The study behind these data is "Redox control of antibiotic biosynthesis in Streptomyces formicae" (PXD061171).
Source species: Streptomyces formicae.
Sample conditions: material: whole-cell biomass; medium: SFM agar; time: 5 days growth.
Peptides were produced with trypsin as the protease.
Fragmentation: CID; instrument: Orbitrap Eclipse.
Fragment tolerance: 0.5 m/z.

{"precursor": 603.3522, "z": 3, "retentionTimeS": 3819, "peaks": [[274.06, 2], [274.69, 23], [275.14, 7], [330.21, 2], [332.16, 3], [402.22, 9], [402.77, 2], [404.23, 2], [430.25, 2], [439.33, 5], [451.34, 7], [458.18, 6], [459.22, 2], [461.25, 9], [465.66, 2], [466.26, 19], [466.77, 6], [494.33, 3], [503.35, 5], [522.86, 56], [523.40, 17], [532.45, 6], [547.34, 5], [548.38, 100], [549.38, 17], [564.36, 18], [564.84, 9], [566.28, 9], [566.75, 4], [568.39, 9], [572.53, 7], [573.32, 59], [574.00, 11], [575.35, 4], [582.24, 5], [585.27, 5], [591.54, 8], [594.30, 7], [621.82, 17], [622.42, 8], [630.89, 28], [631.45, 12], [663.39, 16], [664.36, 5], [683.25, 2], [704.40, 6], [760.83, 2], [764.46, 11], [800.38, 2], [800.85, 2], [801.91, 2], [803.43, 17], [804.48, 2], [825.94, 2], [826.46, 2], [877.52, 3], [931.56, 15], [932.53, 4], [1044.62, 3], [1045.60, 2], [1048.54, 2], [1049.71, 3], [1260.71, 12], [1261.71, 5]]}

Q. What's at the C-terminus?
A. Lysine, symbol K.

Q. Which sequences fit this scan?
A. [+304.2071]-VGDQVQLTDPK[+304.2071], 99%

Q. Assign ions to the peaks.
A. y2^2 (274.69); y3^2 (332.16); b5^2 (402.22); y5^2 (439.33); y1 (451.34); b2 (461.25); b6^2 (466.26); y6-H2O^2 (494.33); y6^2 (503.35); b7^2 (522.86); y2 (548.38); y2 M+1 (549.38); b8-H2O^2 (564.36); b8^2 (573.32); b9-H2O^2 (621.82); b9^2 (630.89); y3 (663.39); y3 M+1 (664.36); b4 (704.40); y4 (764.46); b5 (803.43); b5 M+1 (804.48); y5 (877.52); b6 (931.56); b6 M+1 (932.53); b7 (1044.62); b7 M+1 (1045.60); b9 (1260.71); b9 M+1 (1261.71)

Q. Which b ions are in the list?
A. b2, b4, b5, b6, b7, b8 and b9.

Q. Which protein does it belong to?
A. tRNA (adenine(58)-N(1))-methyltransferase TrmI (KY5_1453c, A0A291Q421), residues 16 to 26; it is shared, with other genes numbering 1.

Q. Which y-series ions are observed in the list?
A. y1, y2, y3, y4, y5 and y6.